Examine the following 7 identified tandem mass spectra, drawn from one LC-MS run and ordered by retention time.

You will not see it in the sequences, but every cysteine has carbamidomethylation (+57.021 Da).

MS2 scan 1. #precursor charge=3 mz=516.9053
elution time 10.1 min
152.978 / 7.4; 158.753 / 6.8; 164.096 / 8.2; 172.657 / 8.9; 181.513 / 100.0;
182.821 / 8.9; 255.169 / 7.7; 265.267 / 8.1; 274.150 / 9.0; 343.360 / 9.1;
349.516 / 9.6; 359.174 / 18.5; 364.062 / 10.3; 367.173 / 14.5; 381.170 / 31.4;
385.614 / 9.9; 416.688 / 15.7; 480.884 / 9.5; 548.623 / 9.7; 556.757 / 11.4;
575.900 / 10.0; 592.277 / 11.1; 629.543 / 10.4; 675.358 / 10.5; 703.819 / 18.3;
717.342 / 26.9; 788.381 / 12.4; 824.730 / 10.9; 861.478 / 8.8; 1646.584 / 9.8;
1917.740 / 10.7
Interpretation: AASHAGEHAPDEASAK (prob. 90%)
PTMs: none
Calculated monoisotopic mass: 1547.6964 Da
Mass error: -1.5 ppm
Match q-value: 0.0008
Peak identities: 359.17 -> y7 2+, 367.17 -> b4, 381.17 -> b8 2+, 416.69 -> b9 2+, 703.82 -> y14 2+, 717.34 -> y7, 788.38 -> y8

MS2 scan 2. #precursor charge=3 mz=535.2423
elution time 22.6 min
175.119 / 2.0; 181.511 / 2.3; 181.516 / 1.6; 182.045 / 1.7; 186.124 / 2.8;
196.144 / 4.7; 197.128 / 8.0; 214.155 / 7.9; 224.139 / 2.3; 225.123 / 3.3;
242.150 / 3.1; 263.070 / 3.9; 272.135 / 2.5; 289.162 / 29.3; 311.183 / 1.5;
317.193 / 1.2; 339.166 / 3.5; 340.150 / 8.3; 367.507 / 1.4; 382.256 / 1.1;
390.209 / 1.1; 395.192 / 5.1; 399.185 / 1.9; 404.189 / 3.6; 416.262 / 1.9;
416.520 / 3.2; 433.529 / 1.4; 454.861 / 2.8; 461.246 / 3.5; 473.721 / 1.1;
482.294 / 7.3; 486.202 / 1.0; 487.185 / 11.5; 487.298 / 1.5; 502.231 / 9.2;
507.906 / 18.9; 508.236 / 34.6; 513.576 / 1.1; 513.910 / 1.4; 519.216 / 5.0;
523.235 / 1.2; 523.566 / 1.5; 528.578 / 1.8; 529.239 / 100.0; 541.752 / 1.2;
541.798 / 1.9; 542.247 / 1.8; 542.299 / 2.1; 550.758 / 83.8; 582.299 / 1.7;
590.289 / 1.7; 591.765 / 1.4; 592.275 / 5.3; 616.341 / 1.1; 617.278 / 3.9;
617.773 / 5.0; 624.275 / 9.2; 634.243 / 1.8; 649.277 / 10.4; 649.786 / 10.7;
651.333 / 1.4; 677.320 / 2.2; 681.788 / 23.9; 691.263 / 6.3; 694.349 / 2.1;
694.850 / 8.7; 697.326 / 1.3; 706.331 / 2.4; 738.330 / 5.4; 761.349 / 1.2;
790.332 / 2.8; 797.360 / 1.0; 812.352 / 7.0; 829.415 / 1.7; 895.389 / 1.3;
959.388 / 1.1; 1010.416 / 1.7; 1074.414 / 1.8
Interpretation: QLDM[Oxidation]PGRVGDDDNR (prob. 99%)
PTMs: oxidation on M4
Calculated monoisotopic mass: 1602.7056 Da
Mass error: -0.4 ppm
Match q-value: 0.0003
Peak identities: 175.12 -> y1, 214.16 -> a2, 224.14 -> b2-H2O, 225.12 -> b2-NH3, 242.15 -> b2, 263.07 -> internal DM[Oxidation], 272.14 -> y2-NH3, 289.16 -> y2, 311.18 -> internal PGR, 339.17 -> b3-H2O, 340.15 -> b3-NH3, 399.19 -> b7-NH3 2+, 404.19 -> y3, 416.52 -> y11 3+, 454.86 -> y12 3+, 473.72 -> y8 2+, 486.20 -> b4-H2O, 487.19 -> b4-NH3, 502.23 -> y9 2+, 513.91 -> precursor-CH4SO 3+, 519.22 -> y4, 529.24 -> precursor-H2O 3+, 541.75 -> y10-H2O 2+, 542.25 -> y10-NH3 2+, 550.76 -> y10 2+, 582.30 -> internal PGRVGD, 591.77 -> b11-H2O 2+, 592.28 -> y11-CH4SO 2+, 624.28 -> y11 2+, 634.24 -> y5, 649.28 -> b12-H2O 2+, 649.79 -> y12-CH4SO 2+, 681.79 -> y12 2+, 691.26 -> y6, 706.33 -> y13-CH4SO 2+, 738.33 -> y13 2+, 790.33 -> y7, 797.36 -> b7-NH3

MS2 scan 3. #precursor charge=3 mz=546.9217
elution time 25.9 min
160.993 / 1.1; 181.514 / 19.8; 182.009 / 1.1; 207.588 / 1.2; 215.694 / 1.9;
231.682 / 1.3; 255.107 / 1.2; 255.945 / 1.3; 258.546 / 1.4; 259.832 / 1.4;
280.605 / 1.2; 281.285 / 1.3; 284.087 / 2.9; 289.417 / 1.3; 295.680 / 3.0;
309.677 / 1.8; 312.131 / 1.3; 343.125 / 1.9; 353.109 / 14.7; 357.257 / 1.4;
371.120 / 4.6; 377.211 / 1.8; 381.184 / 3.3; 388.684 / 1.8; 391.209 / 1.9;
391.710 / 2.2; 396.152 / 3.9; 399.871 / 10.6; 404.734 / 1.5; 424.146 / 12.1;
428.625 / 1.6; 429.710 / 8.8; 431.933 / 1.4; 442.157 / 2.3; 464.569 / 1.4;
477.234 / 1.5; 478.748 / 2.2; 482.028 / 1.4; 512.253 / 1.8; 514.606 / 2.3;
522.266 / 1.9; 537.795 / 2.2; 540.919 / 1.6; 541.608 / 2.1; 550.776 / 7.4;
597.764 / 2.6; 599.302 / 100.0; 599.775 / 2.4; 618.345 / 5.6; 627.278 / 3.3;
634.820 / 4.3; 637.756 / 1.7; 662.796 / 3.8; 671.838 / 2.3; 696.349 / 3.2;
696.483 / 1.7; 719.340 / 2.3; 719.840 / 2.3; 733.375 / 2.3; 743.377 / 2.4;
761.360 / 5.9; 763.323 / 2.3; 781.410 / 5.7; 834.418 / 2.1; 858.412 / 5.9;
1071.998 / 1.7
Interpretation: [Gln->pyro-Glu]-QGDSAPGSGSERPPTGR (prob. 90%)
PTMs: cyclisation to pyroglutamate on the N-terminus
Calculated monoisotopic mass: 1637.7394 Da
Mass error: +2.4 ppm
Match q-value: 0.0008
Peak identities: 284.09 -> b3, 343.13 -> a4, 353.11 -> b4-H2O, 371.12 -> b4, 424.15 -> b5-H2O, 442.16 -> b5, 478.75 -> y9 2+, 522.27 -> y10 2+, 540.92 -> precursor-H2O 3+, 550.78 -> y11 2+, 599.30 -> y12 2+, 634.82 -> y13 2+

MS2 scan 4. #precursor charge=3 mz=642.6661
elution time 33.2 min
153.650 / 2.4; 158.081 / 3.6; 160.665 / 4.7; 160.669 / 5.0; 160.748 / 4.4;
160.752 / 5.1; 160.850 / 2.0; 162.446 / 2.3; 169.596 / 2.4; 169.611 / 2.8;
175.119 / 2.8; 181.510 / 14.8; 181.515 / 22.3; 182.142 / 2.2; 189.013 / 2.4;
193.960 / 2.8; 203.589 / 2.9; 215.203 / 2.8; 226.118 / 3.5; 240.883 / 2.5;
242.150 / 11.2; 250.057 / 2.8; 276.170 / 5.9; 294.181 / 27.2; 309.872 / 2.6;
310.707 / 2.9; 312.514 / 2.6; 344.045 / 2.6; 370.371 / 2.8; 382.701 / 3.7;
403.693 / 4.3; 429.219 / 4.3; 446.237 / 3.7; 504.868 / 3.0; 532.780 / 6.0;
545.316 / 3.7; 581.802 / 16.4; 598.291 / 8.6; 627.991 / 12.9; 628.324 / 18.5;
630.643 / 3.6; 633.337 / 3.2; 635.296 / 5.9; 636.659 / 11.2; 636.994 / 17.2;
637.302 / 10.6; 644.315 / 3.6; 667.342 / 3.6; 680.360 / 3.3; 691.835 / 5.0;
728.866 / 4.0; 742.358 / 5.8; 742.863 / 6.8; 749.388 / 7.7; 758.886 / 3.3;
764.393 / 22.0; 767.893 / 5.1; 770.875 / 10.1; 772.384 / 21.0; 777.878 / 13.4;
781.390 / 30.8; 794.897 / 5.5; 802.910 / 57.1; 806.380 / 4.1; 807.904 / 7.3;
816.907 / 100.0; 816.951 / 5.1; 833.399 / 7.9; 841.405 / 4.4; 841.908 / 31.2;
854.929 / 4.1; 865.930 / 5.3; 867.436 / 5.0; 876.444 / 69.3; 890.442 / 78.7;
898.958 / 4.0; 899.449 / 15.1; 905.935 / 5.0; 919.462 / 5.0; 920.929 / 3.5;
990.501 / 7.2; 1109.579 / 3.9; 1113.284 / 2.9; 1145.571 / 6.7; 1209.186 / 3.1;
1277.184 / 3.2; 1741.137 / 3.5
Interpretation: TGNRVDYLSRPGASSAFK (prob. 90%)
PTMs: none
Calculated monoisotopic mass: 1924.9755 Da
Mass error: +0.5 ppm
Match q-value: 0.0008
Peak identities: 226.12 -> internal PGA, 276.17 -> y2-H2O, 294.18 -> y2, 382.70 -> y8 2+, 403.69 -> b7 2+, 429.22 -> b4, 581.80 -> b10 2+, 633.34 -> y12-H2O 2+, 636.66 -> precursor-H2O 3+, 636.99 -> precursor-NH3 3+, 667.34 -> y7, 728.87 -> b14-H2O 2+, 749.39 -> y14 2+, 764.39 -> y8, 772.38 -> b15-H2O 2+, 781.39 -> b15 2+, 806.38 -> b7, 807.90 -> b16-H2O 2+, 816.91 -> b16 2+, 890.44 -> b17 2+, 919.46 -> b8, 990.50 -> y10-NH3, 1145.57 -> b10-NH3

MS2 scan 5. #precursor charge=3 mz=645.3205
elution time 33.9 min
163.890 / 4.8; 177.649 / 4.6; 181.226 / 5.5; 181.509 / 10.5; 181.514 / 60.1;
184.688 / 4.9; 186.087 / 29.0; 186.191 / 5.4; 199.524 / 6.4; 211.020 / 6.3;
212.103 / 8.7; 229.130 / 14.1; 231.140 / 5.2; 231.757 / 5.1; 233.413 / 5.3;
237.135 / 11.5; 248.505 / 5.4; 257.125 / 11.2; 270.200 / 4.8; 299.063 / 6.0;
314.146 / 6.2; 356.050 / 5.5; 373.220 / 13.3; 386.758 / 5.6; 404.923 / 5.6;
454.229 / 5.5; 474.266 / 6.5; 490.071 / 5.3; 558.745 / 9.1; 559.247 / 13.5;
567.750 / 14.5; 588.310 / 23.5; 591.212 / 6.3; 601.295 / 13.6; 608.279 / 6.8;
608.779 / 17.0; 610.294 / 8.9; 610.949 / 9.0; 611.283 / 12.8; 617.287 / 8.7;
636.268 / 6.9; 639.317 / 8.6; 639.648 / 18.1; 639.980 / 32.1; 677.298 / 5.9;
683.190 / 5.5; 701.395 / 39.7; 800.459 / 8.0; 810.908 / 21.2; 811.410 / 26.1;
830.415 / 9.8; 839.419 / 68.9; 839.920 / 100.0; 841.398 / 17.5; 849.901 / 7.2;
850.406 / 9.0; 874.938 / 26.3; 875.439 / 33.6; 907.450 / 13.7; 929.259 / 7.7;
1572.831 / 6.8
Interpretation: GGAAGGADRGYNSVLNTPTR (prob. 90%)
PTMs: none
Calculated monoisotopic mass: 1932.9402 Da
Mass error: -0.3 ppm
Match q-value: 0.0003
Peak identities: 186.09 -> b3, 229.13 -> a4, 257.13 -> b4, 314.15 -> b5, 373.22 -> y3, 474.27 -> y4, 558.75 -> b13-H2O 2+, 567.75 -> b13 2+, 588.31 -> y5, 608.28 -> b14-H2O 2+, 617.29 -> b14 2+, 639.32 -> precursor-H2O 3+, 639.65 -> precursor-NH3 3+, 639.98 -> precursor-NH3 3+ 13C, 701.40 -> y6, 800.46 -> y7, 810.91 -> y15 2+, 811.41 -> y15 2+ 13C, 830.42 -> y16-H2O 2+, 839.42 -> y16 2+, 839.92 -> y16 2+ 13C, 874.94 -> y17 2+, 875.44 -> y17 2+ 13C

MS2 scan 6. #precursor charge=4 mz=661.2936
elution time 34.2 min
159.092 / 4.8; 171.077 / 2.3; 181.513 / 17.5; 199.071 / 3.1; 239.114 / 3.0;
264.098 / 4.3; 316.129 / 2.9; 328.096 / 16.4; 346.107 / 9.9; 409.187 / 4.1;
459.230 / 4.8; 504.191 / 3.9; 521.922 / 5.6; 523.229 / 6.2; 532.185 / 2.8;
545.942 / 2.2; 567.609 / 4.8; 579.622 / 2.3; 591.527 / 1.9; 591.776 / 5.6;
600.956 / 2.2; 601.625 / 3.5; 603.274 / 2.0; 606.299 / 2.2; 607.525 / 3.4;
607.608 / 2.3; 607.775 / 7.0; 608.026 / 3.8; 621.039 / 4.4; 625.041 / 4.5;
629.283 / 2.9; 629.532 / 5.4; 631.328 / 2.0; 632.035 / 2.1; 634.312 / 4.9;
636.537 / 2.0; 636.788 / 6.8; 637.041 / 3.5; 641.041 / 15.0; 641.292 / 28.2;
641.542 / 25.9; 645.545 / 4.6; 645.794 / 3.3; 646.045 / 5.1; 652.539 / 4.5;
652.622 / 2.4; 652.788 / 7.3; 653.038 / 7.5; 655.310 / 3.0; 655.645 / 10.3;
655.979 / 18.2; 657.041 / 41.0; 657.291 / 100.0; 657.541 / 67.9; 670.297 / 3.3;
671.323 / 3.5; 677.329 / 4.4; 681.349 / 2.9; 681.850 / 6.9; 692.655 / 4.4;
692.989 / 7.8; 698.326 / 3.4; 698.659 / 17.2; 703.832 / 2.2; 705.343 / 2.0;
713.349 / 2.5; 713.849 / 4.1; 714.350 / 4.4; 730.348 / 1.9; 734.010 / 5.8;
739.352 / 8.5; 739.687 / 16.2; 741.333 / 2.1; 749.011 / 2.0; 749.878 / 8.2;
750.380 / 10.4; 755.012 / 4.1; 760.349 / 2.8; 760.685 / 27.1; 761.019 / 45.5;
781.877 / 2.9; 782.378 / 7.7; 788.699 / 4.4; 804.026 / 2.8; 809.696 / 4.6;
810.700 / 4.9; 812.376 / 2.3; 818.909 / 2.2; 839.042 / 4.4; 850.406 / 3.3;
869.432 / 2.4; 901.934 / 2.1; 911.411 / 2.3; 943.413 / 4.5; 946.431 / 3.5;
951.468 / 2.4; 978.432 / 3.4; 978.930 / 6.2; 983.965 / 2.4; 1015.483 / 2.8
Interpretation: ESM[Oxidation]WEYTHHTGRVEAAAFNSM[Oxidation]R (prob. 90%)
PTMs: oxidation on M3 and oxidation on M21
Calculated monoisotopic mass: 2641.1438 Da
Mass error: +0.6 ppm
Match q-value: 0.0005
Peak identities: 159.09 -> W immonium, 199.07 -> b2-H2O, 346.11 -> b3-H2O, 409.19 -> y3, 459.23 -> y4-CH4SO, 523.23 -> y4, 532.19 -> b4-H2O, 600.96 -> y16 3+, 606.30 -> y5-CH4SO, 634.31 -> y11 2+, 655.31 -> y17 3+, 657.04 -> precursor-NH3 4+, 657.29 -> precursor-NH3 4+ 13C, 657.54 -> precursor-NH3 4+ 13C2, 670.30 -> y5, 681.35 -> y13-CH4SO 2+, 698.33 -> y18 3+, 713.35 -> y13 2+, 713.85 -> y13 2+ 13C, 714.35 -> y13 2+ 13C2, 741.33 -> y6, 749.88 -> y14-CH4SO 2+, 750.38 -> y14-CH4SO 2+ 13C, 760.35 -> y19 3+, 781.88 -> y14 2+, 812.38 -> y7, 850.41 -> y15 2+

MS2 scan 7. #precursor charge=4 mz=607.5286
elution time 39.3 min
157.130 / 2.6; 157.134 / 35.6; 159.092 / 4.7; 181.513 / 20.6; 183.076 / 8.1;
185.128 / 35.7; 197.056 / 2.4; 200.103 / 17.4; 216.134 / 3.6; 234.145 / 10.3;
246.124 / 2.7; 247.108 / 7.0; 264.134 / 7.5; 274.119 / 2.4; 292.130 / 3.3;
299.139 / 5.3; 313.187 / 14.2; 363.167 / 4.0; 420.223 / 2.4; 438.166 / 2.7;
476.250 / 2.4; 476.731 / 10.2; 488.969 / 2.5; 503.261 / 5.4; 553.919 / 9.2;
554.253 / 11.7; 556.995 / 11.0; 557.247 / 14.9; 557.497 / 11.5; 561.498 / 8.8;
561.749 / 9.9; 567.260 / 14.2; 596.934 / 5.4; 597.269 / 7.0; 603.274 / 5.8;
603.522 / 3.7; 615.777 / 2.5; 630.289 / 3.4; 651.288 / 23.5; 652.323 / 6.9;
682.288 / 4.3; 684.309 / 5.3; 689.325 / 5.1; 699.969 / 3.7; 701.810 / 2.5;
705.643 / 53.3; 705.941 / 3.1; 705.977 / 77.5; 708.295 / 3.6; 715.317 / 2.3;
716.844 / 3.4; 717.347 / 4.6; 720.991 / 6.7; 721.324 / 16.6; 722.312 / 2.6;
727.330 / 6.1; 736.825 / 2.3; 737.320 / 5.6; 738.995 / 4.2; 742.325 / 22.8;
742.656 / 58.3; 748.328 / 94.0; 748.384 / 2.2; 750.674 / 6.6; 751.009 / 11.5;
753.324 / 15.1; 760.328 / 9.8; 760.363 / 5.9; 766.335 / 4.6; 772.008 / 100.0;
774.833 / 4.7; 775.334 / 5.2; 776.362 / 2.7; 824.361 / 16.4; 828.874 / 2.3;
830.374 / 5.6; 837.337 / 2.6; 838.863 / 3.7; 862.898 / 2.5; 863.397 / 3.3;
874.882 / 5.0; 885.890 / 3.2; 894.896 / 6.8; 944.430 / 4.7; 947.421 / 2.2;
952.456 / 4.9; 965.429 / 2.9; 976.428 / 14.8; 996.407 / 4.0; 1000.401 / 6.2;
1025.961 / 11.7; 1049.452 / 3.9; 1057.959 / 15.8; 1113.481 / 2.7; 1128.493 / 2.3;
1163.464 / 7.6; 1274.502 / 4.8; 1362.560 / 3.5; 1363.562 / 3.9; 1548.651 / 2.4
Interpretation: IAQYYESRGEYDKAADM[Oxidation]WSK (prob. 99%)
PTMs: oxidation on M17
Calculated monoisotopic mass: 2426.0849 Da
Mass error: +0.2 ppm
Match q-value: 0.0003
Peak identities: 157.13 -> a2, 159.09 -> W immonium, 185.13 -> b2, 200.10 -> internal AQ, 216.13 -> y2-H2O, 234.15 -> y2, 246.12 -> internal WS-CO, 264.13 -> internal QY-CO, 274.12 -> internal WS, 292.13 -> internal QY, 313.19 -> b3, 363.17 -> internal AQY, 420.22 -> y3, 476.25 -> b4, 476.73 -> y8 2+, 503.26 -> y4-CH4SO, 553.92 -> y14 3+, 554.25 -> y14 3+ 13C, 561.50 -> y18 4+, 561.75 -> y18 4+ 13C, 567.26 -> y4, 596.93 -> y15 3+, 597.27 -> y15 3+ 13C, 603.27 -> precursor-NH3 4+, 603.52 -> precursor-NH3 4+ 13C, 615.78 -> y10 2+, 651.29 -> y16 3+, 682.29 -> y5, 689.33 -> y6-CH4SO, 705.64 -> y17 3+, 705.98 -> y17 3+ 13C, 748.33 -> y18 3+, 753.32 -> y6, 760.36 -> y7-CH4SO, 772.01 -> y19 3+, 824.36 -> y7, 830.37 -> y14 2+, 862.90 -> y15-CH4SO 2+, 863.40 -> y15-CH4SO 2+ 13C, 885.89 -> y15-H2O 2+, 894.90 -> y15 2+, 944.43 -> y16-CH4SO 2+, 952.46 -> y8, 976.43 -> y16 2+, 1025.96 -> y17-CH4SO 2+, 1057.96 -> y17 2+, 1113.48 -> y18-NH3 2+

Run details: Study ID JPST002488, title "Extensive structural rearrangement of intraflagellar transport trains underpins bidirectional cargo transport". Taxon: Chlamydomonas reinhardtii. The study determines the structure of retrograde intraflagellar transport trains in Chlamydomonas cilia using cryo-electron tomography and in situ cross-linking mass spectrometry. Cilia from a temperature-sensitive dynein-2 mutant, shifted to the restrictive temperature to enrich retrograde trains, were cross-linked with DSSO during deciliation. Size-exclusion fractions of the digest were analysed by LC-MS in two independent preparations. Deciliated cilia cross-linked in situ with 1 mM DSSO, acetone precipitated, reduced, alkylated, digested with trypsin/LysC, C18 desalted, fractionated by Superdex 30 size exclusion chromatography; Orbitrap Eclipse LC-MS with FAIMS at several compensation voltages. Experimental condition: strain: CC-4422 (dhc1b-3, mt+); genotype: dhc1b-3 temperature-sensitive dynein-2 heavy chain mutant; material: cilia; treatment: 34 °C for 10 hours, in situ DSSO cross-linking; medium: Tris-acetate-phosphate (TAP); extract: DSSO cross-linked peptides, size exclusion chromatography fraction; fraction: SEC B12. Proteins were digested with trypsin. Instrument: Orbitrap Eclipse.